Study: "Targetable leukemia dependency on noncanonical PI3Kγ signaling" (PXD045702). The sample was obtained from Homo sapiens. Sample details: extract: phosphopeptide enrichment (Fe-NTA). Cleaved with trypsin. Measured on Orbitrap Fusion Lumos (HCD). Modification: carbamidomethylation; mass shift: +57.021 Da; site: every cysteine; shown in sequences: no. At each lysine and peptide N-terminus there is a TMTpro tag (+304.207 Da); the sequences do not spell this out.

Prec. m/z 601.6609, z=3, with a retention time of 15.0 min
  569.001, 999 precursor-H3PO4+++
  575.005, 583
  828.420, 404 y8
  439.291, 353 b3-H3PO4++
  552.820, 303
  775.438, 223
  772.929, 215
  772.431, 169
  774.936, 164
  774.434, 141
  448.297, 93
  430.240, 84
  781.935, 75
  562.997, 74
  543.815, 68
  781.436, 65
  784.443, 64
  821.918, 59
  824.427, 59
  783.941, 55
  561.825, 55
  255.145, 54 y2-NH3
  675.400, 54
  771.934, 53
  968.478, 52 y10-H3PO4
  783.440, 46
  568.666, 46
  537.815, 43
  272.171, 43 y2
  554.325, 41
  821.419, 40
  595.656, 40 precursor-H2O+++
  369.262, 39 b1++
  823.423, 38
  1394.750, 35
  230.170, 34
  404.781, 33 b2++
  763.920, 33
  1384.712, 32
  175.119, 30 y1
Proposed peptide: KAS(ph)PEAASTPR
Conf.: confident, 99%
PTMs: phosphorylation on S3
Formula: C62[13C]14H130N17[15N]4O26P
Monoisotopic mass: 1801.9585 Da
Backbone bonds with an ion: 5 of 10
Protein match: Protein PML (PML, P29590)
Residues: 401-411
Taxon: Homo sapiens